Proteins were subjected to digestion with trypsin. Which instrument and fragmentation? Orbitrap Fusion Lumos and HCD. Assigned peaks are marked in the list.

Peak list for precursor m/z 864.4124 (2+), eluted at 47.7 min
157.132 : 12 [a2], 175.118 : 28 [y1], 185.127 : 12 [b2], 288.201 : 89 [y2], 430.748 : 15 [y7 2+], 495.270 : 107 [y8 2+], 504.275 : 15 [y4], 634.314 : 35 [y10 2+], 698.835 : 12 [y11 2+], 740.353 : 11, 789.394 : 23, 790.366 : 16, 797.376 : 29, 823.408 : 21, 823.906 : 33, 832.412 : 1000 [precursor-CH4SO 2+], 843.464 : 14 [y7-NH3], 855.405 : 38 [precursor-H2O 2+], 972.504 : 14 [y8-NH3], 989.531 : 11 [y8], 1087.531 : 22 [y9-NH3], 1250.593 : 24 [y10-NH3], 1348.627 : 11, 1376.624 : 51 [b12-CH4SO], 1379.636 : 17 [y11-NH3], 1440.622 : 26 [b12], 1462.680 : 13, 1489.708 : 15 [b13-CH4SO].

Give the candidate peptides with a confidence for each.
ALM(ox)EYDESLRSELR (0.99)